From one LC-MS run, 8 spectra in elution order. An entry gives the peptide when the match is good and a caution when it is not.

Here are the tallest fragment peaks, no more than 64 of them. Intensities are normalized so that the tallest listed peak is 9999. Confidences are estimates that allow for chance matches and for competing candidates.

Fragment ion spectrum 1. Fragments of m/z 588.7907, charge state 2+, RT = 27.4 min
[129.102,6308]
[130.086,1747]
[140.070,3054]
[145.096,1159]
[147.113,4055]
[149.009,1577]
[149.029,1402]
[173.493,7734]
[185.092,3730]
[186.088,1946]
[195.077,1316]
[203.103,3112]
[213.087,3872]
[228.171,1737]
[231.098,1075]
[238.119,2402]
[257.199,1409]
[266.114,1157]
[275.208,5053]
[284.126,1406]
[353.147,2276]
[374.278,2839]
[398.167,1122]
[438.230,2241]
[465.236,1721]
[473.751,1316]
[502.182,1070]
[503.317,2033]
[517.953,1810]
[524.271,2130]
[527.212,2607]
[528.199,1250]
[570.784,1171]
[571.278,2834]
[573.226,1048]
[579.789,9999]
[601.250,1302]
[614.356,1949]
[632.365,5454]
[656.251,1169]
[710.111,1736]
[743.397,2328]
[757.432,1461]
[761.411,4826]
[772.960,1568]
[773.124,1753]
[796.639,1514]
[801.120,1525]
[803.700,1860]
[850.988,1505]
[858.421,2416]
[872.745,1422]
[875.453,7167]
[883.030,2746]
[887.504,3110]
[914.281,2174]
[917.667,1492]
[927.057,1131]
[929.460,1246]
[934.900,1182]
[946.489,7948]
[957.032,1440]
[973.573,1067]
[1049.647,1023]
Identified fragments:
- y1 +K, 147.113
- y2 +K, 275.208
- y3 +V, 374.278
- y4 +E, 503.317
- y5 +E, 632.365
- y6 +E, 761.411
- y7 +N, 875.453
- y7(2+), 438.230
- y8 +A, 946.489
- y8(2+), 473.751
- y9(2+) +T, 524.271
- b2 +ET, 231.098
- y1-H2O, 129.102
- y1-NH3, 130.086
- y2-H2O, 257.199
- y5-H2O, 614.356
- y6-H2O, 743.397
- y7-NH3, 858.421
- y8-NH3, 929.460
- y8-NH3(2+), 465.236
- b2-H2O, 213.087
- b3-H2O, 284.126
- b4-H2O, 398.167
- b5-H2O, 527.212
- b5-NH3, 528.199
- b6-H2O, 656.251
- a2, 203.103
- prec-H2O(2+), 579.789
- internal AN, 186.088
- internal VK, 228.171
- internal NEEE, 502.182
Match: ETANEEEVKK, 99%
Protein match: ATP-binding cassette sub-family E member 1 (ABCE1, P61221) | Organism: Homo sapiens | Specificity: one end was not made by the enzyme | Order not shown by the fragments: none

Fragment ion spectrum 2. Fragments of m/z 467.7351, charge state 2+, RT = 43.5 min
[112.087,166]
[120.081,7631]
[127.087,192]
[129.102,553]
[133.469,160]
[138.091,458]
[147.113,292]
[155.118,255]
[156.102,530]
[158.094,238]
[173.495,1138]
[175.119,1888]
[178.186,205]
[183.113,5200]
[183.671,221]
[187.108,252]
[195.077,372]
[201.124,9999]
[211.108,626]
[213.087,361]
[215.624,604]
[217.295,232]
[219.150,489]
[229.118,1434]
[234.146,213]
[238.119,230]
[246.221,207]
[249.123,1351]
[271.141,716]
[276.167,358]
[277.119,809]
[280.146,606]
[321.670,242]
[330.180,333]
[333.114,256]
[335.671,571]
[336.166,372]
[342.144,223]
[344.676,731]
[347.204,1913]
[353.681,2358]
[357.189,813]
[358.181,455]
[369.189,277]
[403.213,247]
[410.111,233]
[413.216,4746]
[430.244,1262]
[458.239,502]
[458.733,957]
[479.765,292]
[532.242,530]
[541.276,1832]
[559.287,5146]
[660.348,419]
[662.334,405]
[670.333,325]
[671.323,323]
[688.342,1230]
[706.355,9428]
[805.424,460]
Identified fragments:
- y1 +R, 175.119
- y2 +T, 276.167
- y3 +A, 347.204
- y4 +T[Dehydrated], 430.244
- y4(2+), 215.624
- y5 +E, 559.287
- y5(2+), 280.146
- y6 +F, 706.355
- y6(2+), 353.681
- y7 +V, 805.424
- y7(2+), 403.213
- b2 +EV, 229.118
- y1-NH3, 158.094
- y3-NH3, 330.180
- y4-NH3, 413.216
- y5-H2O, 541.276
- y5-H2O(2+), 271.141
- y6-H2O, 688.342
- y6-H2O(2+), 344.676
- b2-H2O, 211.108
- b3-H2O, 358.181
- a2, 201.124
- prec-H2O(2+), 458.733
- internal ET[Dehydrated]-H2O, 195.077
- internal ET[Dehydrated], 213.087
- internal FE-CO, 249.123
- internal FE, 277.119
- immonium R-NH3, 112.087
- immonium F, 120.081
Match: EVFET[Dehydrated]ATR, 90%
Protein match: Rho-related GTP-binding protein RhoB (RHOB, P62745) | Organism: Homo sapiens | Order not shown by the fragments: none

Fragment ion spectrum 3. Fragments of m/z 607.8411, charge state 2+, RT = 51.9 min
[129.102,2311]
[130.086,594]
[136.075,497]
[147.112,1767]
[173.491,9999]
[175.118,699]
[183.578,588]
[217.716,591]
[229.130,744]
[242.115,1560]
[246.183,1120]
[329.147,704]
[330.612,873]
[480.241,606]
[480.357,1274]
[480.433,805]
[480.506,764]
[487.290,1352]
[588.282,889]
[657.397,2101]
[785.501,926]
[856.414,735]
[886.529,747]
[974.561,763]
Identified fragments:
- y1 +K, 147.112
- y2 +V, 246.183
- y6, 657.397
- y9(2+) +STK, 487.290
- b2 +[Formyl]-NV, 242.115
- b3 +S, 329.147
- b8, 856.414
- y1-H2O, 129.102
- y1-NH3, 130.086
Match: [Formyl]-NVSTKPSNIVK, 85%
Protein match: E3 ubiquitin-protein ligase RBBP6 (RBBP6, Q7Z6E9) | Organism: Homo sapiens | Order not shown by the fragments: N1-V2, T4-K5, P6-N8

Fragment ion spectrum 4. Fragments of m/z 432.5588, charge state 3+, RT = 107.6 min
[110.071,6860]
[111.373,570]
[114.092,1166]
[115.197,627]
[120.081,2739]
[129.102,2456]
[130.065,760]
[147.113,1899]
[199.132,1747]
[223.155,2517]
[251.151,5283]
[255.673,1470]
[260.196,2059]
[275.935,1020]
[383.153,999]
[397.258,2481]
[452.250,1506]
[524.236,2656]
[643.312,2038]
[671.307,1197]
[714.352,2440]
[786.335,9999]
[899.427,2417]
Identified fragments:
- y1 +K, 147.113
- y2 +L, 260.196
- y3 +H, 397.258
- y3(2+), 199.132
- y4(2+) +L, 255.673
- b6, 671.307
- b7 +D, 786.335
- b8 +L, 899.427
- y1-H2O, 129.102
- a1, 114.092
- a6, 643.312
- internal LH-CO, 223.155
- internal LH, 251.151
- immonium H, 110.071
Match: [Formyl]-ISMPDVDLHLK, 80% or IS[Formyl]MPDVDLHLK, 10%
These differ only in where the modification sits.
Protein match: Neuroblast differentiation-associated protein AHNAK (AHNAK, Q09666) | Organism: Homo sapiens

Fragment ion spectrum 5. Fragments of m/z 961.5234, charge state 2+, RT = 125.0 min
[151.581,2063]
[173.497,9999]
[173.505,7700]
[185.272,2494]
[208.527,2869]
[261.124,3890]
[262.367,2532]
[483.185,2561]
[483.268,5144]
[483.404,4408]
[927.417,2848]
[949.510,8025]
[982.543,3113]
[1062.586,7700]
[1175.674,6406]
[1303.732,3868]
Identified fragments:
- y8, 949.510
- y9 +L, 1062.586
- y10 +I, 1175.674
- y11 +Q, 1303.732
- b2 +YP, 261.124
Match: YPASTVQILGAEK[Carboxymethyl]ALFR, 35%

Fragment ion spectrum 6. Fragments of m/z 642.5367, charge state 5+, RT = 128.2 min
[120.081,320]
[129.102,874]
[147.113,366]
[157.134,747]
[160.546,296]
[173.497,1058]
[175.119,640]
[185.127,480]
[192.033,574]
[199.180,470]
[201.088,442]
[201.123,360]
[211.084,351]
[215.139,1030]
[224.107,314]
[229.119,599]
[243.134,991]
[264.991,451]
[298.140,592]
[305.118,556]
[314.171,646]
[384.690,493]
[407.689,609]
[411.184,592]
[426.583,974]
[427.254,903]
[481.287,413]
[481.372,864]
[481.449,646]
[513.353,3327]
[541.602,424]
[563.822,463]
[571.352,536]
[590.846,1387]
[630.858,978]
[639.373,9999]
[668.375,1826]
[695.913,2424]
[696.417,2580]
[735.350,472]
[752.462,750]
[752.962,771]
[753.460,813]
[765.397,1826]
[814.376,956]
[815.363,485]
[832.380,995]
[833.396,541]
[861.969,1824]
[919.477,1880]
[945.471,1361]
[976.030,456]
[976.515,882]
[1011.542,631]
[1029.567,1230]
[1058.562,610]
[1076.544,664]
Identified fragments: no ion series assigned
Match: unknown

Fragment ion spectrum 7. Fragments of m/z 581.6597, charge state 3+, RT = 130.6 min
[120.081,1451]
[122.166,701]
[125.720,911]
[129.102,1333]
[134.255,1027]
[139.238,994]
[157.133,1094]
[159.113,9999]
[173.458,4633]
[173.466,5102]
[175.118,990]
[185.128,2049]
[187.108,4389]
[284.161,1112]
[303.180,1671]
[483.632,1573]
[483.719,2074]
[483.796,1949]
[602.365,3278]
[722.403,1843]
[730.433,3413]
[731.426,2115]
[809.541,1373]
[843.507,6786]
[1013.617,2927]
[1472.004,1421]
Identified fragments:
- y1 +R, 175.118
- y2 +Q, 303.180
- y4 +K[Carboxymethyl]L, 602.365
- y5 +Q, 730.433
- y6 +L, 843.507
- y8 +GI, 1013.617
- y12(2+), 722.403
- b2 +SV, 187.108
- a2, 159.113
- internal LA-CO, 157.133
- internal LA, 185.128
Match: SVLAETEGILQK[Carboxymethyl]LQR, 75%

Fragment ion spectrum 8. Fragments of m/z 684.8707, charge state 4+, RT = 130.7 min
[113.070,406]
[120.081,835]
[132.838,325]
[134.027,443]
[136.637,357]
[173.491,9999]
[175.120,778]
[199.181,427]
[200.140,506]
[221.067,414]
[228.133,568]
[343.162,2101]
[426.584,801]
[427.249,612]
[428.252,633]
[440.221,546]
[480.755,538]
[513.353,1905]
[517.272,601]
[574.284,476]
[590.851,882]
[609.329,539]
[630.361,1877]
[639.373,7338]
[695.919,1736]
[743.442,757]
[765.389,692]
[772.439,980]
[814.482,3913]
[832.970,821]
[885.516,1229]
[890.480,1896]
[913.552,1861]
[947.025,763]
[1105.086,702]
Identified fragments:
- y1 +R, 175.120
- y4 +KPL, 513.353
- y10(2+), 590.851
- y11(2+) +P, 639.373
- y11(3+), 426.584
- y12(2+) +L, 695.919
- y14(2+) +C[Carboxymethyl]I, 832.970
- y15(2+) +D, 890.480
- y16(2+) +L, 947.025
- y11-H2O(2+), 630.361
- y13-H2O(2+), 743.442
Match: ASGTTLLEALDC[Carboxymethyl]ILPPTRPTDKPLR, 90%
Specificity: one end was not made by the enzyme | Order not shown by the fragments: A1-A9, C12-I13, P16-D21, K22-L24

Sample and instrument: Organism(s): Homo sapiens. Conditions of this sample: material: immortalized podocytes, streptavidin pulldown. The protease here was trypsin. The measurements were made on Orbitrap Fusion.